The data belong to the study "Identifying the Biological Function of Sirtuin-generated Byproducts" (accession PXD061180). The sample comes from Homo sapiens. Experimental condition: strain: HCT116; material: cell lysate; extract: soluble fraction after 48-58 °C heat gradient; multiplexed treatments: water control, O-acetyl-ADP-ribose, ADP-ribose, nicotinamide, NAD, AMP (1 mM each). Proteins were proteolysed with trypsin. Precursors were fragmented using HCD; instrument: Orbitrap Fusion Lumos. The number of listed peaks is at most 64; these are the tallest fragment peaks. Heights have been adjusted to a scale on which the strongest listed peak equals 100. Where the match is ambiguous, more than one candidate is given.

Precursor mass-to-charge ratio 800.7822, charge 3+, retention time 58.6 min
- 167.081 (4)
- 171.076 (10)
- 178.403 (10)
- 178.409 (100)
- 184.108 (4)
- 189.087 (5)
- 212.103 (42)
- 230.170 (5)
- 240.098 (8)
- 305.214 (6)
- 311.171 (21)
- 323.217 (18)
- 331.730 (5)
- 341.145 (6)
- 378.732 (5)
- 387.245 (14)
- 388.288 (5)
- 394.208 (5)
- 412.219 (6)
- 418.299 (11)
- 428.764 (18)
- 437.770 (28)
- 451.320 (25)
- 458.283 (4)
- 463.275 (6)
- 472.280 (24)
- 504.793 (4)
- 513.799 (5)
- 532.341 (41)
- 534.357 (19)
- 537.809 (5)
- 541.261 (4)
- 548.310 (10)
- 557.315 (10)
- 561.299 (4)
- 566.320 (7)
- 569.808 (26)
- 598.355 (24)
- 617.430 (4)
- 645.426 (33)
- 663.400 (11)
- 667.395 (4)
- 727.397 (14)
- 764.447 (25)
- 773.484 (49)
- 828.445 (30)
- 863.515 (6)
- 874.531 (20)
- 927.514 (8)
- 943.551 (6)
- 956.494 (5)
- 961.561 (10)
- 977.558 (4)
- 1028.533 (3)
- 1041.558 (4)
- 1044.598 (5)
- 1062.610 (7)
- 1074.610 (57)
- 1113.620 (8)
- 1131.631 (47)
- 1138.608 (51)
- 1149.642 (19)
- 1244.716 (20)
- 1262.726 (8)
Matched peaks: 451.320 y1 +K[+304.2071] | 598.355 y2 +M[+15.9949] | 727.397 y3 +E | 828.445 y4 +T | 927.514 y5 +V | 1041.558 y6 +N | 1138.608 y7 +P | 569.808 y7 2+ | 418.299 b1 +[+304.2071]-L | 532.341 b2 +N | 645.426 b3 +L | 773.484 b4 +Q | 874.531 b5 +T | 961.561 b6 +S | 1062.610 b7 +T | 1149.642 b8 +S | 1262.726 b9 +I | 534.357 y2-CH4SO | 663.400 y3-CH4SO | 764.447 y4-CH4SO | 863.515 y5-CH4SO | 977.558 y6-CH4SO | 1074.610 y7-CH4SO | 537.809 y7-CH4SO 2+ | 561.299 y7-NH3 2+ | 943.551 b6-H2O | 1044.598 b7-H2O | 1131.631 b8-H2O | 1244.716 b9-H2O | 617.430 a3 | 171.076 int TS-H2O | 184.108 int PN-CO | 189.087 int TS | 212.103 int PN | 311.171 int PNV | 412.219 int SIPN | 541.261 int PNVTE | 305.214 intact tag
Proposed sequence: [+304.2071]-LNLQTSTSIPNVTEM[+15.9949]K[+304.2071]
Confidence in the match: 99%
Competing matches: none found
Formula: C91[13C]14H180N22[15N]4O34S
Monoisotopic mass: 2399.3227 Da
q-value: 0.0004
Source protein: Integrin alpha-2 (ITGA2, P17301)
Position in protein: 95-110
Measured neutral mass: 2399.325 Da
Order not shown by the fragments: none